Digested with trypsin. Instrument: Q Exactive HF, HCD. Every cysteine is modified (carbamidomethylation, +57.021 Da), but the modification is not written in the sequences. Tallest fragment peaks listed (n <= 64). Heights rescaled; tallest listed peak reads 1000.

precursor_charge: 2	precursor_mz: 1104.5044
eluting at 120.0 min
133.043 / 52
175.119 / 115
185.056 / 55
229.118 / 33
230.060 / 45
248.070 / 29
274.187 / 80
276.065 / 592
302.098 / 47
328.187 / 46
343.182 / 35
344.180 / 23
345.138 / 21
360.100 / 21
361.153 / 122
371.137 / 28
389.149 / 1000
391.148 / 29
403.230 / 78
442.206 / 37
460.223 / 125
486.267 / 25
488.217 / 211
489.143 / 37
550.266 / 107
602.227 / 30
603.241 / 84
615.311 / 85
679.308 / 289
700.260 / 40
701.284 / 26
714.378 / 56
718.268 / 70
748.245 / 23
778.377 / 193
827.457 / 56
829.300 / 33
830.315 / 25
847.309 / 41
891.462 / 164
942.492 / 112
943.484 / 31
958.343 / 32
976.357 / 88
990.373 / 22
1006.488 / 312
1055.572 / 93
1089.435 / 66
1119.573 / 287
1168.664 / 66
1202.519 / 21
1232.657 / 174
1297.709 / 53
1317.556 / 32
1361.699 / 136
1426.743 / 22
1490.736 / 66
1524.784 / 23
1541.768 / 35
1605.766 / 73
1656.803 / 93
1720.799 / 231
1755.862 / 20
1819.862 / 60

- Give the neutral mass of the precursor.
  Taking the proton mass 1.00728 off the m/z and then multiplying by 2 gives 2206.994 Da.

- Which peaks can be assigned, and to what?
  a1+ at 133.043 | y1+ at 175.119 | internal DL at 229.118 | a2+ at 248.070 | y2+ at 274.187 | b2+ at 276.065 | internal DLV at 328.187 | a3+ at 361.153 | b3-H2O+ at 371.137 | b3+ at 389.149 | y3+ at 403.230 | a4+ at 460.223 | y4-CH4SO+ at 486.267 | b4+ at 488.217 | internal DDEE at 489.143 | y4+ at 550.266 | b5+ at 603.241 | y5-CH4SO+ at 615.311 | y5+ at 679.308 | b6-H2O+ at 700.260 | y6-CH4SO+ at 714.378 | b6+ at 718.268 | y6+ at 778.377 | y7-CH4SO+ at 827.457 | b7-H2O+ at 829.300 | b7+ at 847.309 | y7+ at 891.462 | y8-CH4SO+ at 942.492 | b8-H2O+ at 958.343 | b8+ at 976.357 | y8+ at 1006.488 | y9-CH4SO+ at 1055.572 | b9+ at 1089.435 | y9+ at 1119.573 | y10-CH4SO+ at 1168.664 | b10+ at 1202.519 | y10+ at 1232.657 | b11+ at 1317.556 | y11+ at 1361.699 | y12-CH4SO+ at 1426.743 | y12+ at 1490.736 | y13-CH4SO+ at 1541.768 | y13+ at 1605.766 | y14-CH4SO+ at 1656.803 | y14+ at 1720.799 | y15-CH4SO+ at 1755.862 | y15+ at 1819.862

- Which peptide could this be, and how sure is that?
  CDLVDDEELLDLVEM[Oxidation]EVR
Estimated probability: 0.99

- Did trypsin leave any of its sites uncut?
  No missed sites.